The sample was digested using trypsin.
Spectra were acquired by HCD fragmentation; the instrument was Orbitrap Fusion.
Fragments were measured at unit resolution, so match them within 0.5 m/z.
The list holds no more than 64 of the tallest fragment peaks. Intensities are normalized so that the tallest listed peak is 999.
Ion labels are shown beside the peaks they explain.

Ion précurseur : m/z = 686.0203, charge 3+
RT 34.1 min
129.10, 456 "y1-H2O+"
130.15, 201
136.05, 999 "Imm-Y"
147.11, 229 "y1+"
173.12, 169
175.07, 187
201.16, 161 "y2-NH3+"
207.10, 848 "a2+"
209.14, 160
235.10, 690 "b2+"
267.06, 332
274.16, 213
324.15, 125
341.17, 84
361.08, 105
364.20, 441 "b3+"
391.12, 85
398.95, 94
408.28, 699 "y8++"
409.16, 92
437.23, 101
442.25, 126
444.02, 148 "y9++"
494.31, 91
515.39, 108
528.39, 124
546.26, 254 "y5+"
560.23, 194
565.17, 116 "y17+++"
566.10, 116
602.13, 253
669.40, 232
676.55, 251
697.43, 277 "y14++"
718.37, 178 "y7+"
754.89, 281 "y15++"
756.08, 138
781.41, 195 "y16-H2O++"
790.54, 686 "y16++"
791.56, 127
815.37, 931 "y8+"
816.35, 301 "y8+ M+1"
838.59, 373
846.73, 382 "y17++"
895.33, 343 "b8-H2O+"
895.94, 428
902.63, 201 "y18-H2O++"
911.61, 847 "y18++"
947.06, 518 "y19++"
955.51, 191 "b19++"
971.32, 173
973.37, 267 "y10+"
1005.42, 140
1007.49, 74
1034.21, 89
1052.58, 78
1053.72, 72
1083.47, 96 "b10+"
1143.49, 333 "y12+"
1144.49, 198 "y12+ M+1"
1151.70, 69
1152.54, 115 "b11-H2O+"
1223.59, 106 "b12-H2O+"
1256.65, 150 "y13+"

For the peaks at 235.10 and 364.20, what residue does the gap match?
The residue mass of glutamate (E) is 129.04, which matches the gap of 129.10.

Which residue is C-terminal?
K (lysine).

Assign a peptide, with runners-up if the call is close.
1. YAEIADHLGLSAPGDRTAAK - 99%

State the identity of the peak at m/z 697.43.
m/z 697.43 is assigned as y14++, that is, the last 14 residues (HLGLSAPGDRTAAK), charge 2+.

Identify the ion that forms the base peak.
The peak at m/z 136.05 comes from Imm-Y, that is, the immonium ion of tyrosine.

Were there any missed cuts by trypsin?
missed=1; after R16.